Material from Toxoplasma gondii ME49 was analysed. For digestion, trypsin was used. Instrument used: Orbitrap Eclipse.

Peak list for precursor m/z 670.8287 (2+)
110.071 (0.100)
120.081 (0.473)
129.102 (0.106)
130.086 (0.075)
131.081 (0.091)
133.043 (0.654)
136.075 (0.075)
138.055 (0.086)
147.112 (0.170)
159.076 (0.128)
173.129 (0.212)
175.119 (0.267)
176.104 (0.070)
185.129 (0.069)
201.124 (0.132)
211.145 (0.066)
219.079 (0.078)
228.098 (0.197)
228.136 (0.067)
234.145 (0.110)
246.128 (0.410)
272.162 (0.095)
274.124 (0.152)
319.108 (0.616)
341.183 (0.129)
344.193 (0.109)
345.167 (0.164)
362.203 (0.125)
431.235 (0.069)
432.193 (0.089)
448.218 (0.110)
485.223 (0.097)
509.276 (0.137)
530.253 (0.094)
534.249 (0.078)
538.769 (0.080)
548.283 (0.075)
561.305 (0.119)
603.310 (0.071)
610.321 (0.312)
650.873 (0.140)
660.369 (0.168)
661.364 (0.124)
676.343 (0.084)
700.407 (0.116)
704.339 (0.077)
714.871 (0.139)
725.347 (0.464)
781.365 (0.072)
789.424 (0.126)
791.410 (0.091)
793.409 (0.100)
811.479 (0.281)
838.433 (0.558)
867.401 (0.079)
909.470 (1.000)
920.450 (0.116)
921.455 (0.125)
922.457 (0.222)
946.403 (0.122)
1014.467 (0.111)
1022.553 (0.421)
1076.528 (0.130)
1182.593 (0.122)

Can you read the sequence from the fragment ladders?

The precursor appears at m/z 670.8287 with charge 2+; its neutral mass is 1339.643 Da.

y series, read from the C-terminus, beginning at water plus a proton (19.018):
y1 147.112: +128.094 = K
y2 234.145: +87.033 = S
y3 362.203: +128.058 = Q
y4 509.276: +147.073 = F
y5 610.321: +101.045 = T
y6 725.347: +115.026 = D
y7 838.433: +113.086 = L/I
y8 909.470: +71.037 = A
y9 1022.553: +113.083 = L/I
y10 1182.593: +160.040 = C(+57.02)
The whole peptide (MH+) lies 158.06 above the last y ion, matching a mass that would fit A + S, or G + T

b series (read from the N-terminus; start 1.007, a proton):
b2 159.076: +158.069 = a mass that would fit A + S, or G + T
b3 319.108: +160.032 = C(+57.02)
b4 432.193: +113.085 = L/I

Putting the steps together: {158.069}C(+57.02)LALDTFQSK. This is not a full sequence. Any L could be I.

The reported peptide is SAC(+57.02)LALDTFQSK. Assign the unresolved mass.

SA weighs 158.069, for the gap of 158.069.
The peptide's calculated mass is 1339.644 Da.

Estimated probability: 99%
Interpreted peaks: {"120.08": "immonium F", "129.10": "y1-H2O", "130.09": "y1-NH3", "131.08": "a2", "133.04": "immonium C(cam)", "147.11": "y1", "159.08": "b2", "185.13": "internal-LA", "234.15": "y2", "246.13": "internal-C(+57.02)L-CO", "274.12": "internal-C(+57.02)L", "319.11": "b3", "344.19": "y3-H2O", "362.20": "y3", "432.19": "b4", "485.22": "b5-H2O", "509.28": "y4", "610.32": "y5", "725.35": "y6", "838.43": "y7", "909.47": "y8", "1022.55": "y9", "1182.59": "y10"}